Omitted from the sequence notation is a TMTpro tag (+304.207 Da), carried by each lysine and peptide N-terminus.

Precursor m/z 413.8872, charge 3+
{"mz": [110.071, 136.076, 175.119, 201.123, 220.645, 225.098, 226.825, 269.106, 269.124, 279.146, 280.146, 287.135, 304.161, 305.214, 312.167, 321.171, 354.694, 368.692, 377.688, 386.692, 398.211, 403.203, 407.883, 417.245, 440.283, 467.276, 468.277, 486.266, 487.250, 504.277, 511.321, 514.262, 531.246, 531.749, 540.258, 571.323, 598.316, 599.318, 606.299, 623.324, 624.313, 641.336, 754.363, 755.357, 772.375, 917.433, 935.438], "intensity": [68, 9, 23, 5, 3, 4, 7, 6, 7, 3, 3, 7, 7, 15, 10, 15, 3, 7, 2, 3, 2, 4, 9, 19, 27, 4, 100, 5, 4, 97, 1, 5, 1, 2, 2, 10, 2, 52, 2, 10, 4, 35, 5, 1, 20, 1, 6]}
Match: YMHSLER
Certainty: 0.99
Other contenders: none
Mods: only the fixed ones
Formula: C48[13C]7H87N13[15N]2O15S
Calculated monoisotopic mass: 1238.6402 Da
Matched intensity: 92%
Measured neutral mass: 1238.640 Da
Marked peaks: 175.12 y1, 304.16 y2, 417.25 y3, 504.28 y4, 641.34 y5, 321.17 y5++, 772.38 y6, 386.69 y6++, 468.28 b1, 599.32 b2, 368.69 b3++, 287.14 y2-NH3, 486.27 y4-H2O, 487.25 y4-NH3, 623.32 y5-H2O, 624.31 y5-NH3, 312.17 y5-H2O++, 754.36 y6-H2O, 755.36 y6-NH3, 377.69 y6-H2O++, 403.20 b4-H2O++, 440.28 a1, 571.32 a2, 407.88 precursor-H2O+++, 201.12 int SL, 225.10 int HS, 269.11 int MH, 110.07 immonium H, 136.08 immonium Y, 305.21 intact tag

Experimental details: Cleaved with trypsin. The mass spectrometer was Orbitrap Fusion Lumos.